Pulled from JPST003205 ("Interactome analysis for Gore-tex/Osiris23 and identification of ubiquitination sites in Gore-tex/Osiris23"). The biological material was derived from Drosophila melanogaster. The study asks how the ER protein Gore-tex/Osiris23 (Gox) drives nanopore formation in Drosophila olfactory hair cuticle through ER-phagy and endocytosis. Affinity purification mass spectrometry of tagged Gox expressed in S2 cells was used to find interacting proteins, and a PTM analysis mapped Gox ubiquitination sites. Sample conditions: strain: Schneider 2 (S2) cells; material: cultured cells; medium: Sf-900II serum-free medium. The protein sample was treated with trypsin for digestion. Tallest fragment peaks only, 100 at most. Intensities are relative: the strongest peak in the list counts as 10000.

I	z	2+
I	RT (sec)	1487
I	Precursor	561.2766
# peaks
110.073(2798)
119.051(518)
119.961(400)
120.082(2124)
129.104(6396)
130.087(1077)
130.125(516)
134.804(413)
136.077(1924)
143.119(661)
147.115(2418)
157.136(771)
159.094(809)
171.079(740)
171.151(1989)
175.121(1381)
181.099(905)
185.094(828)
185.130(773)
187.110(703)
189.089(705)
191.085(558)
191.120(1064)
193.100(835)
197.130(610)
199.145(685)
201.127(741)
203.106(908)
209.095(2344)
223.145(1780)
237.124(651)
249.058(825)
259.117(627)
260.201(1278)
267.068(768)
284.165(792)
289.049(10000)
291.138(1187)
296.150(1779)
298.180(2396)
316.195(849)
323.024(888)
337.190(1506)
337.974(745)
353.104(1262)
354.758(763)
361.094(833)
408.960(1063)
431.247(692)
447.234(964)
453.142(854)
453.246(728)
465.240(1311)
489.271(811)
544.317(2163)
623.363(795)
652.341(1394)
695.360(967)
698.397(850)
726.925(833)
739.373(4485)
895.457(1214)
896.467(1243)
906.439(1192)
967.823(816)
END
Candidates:
1. EPGVSYNDLK | confident
PTMs: none
Molecular formula: C49H76N12O18
Precursor error: -1.3 ppm
Matched intensity: 28%
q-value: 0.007
Source protein: Ribosome biogenesis protein NOP53 (CG1785, Q9W3C2)
Position in protein: 451-460
Measured neutral mass: 1120.539 Da
Assignments: y1-H2O = 129.104 | y1-NH3 = 130.087 | immonium Y = 136.077 | y1 = 147.115 | b2-H2O = 209.095 | y2 = 260.201 | y4 = 489.271 | y5 = 652.341 | y6 = 739.373 | y8 = 895.457 | y8 M+1 = 896.467